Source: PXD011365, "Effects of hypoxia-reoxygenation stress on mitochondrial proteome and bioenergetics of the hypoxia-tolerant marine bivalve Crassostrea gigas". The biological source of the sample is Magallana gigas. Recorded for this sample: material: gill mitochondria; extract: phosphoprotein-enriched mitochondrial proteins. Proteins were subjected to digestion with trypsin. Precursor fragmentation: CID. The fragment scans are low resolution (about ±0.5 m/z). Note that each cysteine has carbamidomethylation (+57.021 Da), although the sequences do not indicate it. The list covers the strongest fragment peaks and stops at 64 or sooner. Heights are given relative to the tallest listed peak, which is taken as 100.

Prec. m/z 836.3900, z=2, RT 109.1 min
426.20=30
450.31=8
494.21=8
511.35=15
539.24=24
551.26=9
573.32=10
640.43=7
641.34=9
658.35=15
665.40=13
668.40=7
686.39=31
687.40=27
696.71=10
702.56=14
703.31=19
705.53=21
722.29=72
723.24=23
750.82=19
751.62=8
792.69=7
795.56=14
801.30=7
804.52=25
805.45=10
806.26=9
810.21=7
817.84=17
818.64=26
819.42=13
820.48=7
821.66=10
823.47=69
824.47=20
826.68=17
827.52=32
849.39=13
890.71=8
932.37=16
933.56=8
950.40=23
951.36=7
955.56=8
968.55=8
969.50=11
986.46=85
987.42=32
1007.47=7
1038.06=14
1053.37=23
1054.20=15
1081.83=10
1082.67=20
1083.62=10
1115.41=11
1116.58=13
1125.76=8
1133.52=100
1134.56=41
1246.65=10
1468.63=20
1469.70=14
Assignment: FDYIFYTGNTM[+15.9949]VGK
Chance of being right: 99%
Mods: oxidation on M11
Formula: C78H110N16O23S
Theoretical neutral mass: 1670.7650 Da
Error: +0.2 ppm
Matched intensity: 62%
Measured neutral mass: 1670.765 Da
Residues whose order the peaks leave open: F1-D2, M11-V12, G13-K14
Labelled peaks: 1133.52 y10 | 986.46 y9 | 722.29 y7 | 823.47 y8 | 1134.56 y10 iso1 | 827.52 precursor-H2O(2+) | 987.42 y9 iso1 | 686.39 b5 | 426.20 b3 | 539.24 b4 | 950.40 b7 | 723.24 y7 iso1 | 705.53 y12(2+) | 1468.63 b12 | 824.47 y8 iso1 | 932.37 b7-H2O | 658.35 a5 | 1469.70 b12 iso1 | 665.40 y6 | 849.39 b6 | 1246.65 y11 | 551.26 y5 | 450.31 y4 | 494.21 y9(2+) | 933.56 b7-H2O iso1 | 668.40 b5-H2O | 951.36 b7 iso1 | 1007.47 b8